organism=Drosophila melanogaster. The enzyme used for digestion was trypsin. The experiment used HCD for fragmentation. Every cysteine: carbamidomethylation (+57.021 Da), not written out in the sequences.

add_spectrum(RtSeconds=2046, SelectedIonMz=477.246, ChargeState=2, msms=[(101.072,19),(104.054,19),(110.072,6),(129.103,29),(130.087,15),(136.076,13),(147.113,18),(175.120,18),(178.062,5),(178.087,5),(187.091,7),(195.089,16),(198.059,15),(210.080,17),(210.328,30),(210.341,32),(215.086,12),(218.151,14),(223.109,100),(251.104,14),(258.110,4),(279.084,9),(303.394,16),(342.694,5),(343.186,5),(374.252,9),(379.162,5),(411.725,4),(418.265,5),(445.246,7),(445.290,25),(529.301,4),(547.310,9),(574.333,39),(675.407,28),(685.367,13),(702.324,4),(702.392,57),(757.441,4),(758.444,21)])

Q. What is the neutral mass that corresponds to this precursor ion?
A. 952.477 Da, obtained as 2 × (m/z − 1.00728).

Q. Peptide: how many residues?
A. The peptide has 8 residues.

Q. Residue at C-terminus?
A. K, lysine.

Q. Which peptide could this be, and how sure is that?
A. MM[Oxidation]KETVAK
Est. probability: 85%
Also possible: M[Oxidation]MKETVAK, 10%
The peaks do not settle the modification site.

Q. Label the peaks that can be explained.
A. 147.113 y1; 218.151 y2; 418.265 y4; 547.310 y5; 675.407 y6; 411.725 y7²⁺; 279.084 b2; 129.103 y1-H2O; 130.087 y1-NH3; 529.301 y5-H2O; 758.444 y7-CH4SO; 215.086 b2-CH4SO; 445.246 precursor-CH4SO²⁺; 104.054 immonium M

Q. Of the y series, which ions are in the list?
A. y1, y2, y4, y5, y6 and y7.

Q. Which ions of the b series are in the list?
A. b2.